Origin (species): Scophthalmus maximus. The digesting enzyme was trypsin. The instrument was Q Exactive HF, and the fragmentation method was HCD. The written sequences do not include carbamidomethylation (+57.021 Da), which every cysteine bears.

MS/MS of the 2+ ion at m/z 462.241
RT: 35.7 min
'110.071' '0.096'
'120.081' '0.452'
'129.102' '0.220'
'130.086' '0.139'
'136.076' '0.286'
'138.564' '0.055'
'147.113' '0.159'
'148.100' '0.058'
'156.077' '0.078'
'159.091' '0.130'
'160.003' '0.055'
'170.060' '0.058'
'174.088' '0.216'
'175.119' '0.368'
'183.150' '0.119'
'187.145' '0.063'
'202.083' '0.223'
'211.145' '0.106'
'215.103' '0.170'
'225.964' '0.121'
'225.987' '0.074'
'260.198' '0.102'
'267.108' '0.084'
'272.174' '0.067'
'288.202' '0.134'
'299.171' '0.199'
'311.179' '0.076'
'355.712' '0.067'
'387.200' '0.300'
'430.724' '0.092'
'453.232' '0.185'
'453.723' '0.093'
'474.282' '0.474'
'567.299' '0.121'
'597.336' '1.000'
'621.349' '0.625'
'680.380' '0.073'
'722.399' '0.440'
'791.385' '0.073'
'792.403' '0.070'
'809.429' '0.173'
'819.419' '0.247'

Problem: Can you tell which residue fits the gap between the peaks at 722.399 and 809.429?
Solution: Between the peaks lies a gap of 87.030, matching serine (S), for which the residue mass is 87.032.

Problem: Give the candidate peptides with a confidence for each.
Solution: NSTFWLR
Confidence: confident
Runners-up: nothing close

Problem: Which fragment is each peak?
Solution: 175.119 is y1, 288.202 is y2, 474.282 is y3, 621.349 is y4, 311.179 is y4^2+, 722.399 is y5, 809.429 is y6, 202.083 is b2, 792.403 is y6-NH3, 174.088 is a2, 453.232 is precursor-H2O^2+, 453.723 is precursor-NH3^2+, 120.081 is immonium F, 159.091 is immonium W